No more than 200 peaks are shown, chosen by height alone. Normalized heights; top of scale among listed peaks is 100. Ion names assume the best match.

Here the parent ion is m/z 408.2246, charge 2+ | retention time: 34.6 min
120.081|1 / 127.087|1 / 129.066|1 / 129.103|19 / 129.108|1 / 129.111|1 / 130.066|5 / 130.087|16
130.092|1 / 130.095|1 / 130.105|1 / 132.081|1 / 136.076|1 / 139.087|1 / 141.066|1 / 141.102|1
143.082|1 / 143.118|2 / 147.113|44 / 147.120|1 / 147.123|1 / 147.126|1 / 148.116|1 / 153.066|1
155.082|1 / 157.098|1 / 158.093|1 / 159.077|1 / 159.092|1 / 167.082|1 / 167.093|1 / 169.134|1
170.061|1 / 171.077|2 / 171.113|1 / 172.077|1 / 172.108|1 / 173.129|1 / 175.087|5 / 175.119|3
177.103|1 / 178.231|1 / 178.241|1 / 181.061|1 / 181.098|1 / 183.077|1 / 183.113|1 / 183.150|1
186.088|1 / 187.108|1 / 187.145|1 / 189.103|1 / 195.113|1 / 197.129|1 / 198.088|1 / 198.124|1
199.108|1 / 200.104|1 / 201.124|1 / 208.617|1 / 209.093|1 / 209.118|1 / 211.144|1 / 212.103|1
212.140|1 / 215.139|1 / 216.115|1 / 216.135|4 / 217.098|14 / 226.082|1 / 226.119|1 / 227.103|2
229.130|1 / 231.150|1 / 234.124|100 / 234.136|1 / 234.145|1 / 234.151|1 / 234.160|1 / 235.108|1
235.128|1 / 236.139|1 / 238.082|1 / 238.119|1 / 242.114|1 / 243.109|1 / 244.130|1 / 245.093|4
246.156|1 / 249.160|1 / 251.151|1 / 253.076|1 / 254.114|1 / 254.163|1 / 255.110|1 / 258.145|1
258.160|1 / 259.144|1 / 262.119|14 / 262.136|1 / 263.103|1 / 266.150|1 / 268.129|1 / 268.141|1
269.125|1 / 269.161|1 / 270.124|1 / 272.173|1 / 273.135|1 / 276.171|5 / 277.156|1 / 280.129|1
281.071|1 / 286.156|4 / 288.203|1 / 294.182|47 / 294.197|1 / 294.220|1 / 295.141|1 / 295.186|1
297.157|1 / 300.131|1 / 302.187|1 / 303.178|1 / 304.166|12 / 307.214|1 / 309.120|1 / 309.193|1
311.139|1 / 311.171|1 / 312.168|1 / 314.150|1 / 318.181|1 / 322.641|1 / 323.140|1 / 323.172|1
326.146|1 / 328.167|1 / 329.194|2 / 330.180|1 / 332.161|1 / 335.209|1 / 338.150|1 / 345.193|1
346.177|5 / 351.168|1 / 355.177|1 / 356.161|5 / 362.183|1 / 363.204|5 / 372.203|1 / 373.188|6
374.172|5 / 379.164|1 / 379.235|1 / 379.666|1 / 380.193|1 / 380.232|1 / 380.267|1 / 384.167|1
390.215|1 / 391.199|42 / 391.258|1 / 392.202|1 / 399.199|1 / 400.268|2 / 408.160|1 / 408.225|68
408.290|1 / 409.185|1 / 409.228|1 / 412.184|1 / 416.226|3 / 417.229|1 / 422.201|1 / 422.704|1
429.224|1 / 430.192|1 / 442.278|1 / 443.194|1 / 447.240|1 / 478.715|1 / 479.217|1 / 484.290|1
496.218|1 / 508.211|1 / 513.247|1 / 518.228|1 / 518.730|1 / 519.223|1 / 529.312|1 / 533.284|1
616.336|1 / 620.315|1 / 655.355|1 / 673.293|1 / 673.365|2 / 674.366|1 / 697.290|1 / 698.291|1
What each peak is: nothing assigned
First choice: no reliable match

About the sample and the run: The sample was sourced from Homo sapiens. Protease for the digest: trypsin. Instrument = Orbitrap Fusion Lumos; fragmentation = HCD.